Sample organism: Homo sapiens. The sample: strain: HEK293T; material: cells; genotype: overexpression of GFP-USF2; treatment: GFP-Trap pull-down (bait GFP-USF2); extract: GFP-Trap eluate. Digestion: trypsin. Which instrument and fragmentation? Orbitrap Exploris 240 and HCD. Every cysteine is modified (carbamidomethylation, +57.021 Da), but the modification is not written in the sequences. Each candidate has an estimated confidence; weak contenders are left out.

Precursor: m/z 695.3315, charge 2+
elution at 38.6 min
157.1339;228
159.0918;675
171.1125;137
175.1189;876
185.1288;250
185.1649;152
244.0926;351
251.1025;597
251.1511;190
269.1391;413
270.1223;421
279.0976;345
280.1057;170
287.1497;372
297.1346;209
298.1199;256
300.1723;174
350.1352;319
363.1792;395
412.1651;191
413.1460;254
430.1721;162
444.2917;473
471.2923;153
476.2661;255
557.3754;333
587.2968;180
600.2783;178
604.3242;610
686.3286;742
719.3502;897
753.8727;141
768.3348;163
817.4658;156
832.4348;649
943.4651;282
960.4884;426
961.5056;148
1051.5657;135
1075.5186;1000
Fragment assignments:
159.0918  imm. W
171.1125  LG internal
175.1189  y1
244.0926  DQ internal
287.1497  a2
297.1346  b2-H2O
298.1199  b2-NH3
363.1792  y3
412.1651  b3-H2O
413.1460  b3-NH3
430.1721  b3
476.2661  y4
587.2968  y5-NH3
604.3242  y5
686.3286  prec-H2O²⁺
719.3502  y6
768.3348  b6-H2O
832.4348  y7
943.4651  y8-NH3
960.4884  y8
1075.5186  y9
Best match: QWDQLDQLGMR
Chance of being right: 99%
PTMs: none
Precursor mass error: -1.6 ppm
Intensity explained: 65%
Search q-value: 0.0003
Protein: Spectrin alpha chain, non-erythrocytic 1 (SPTAN1, Q13813)
Organism: Homo sapiens
Precursor neutral mass: 1388.648 Da
Order not shown by the fragments: Q1-W2, G9-M10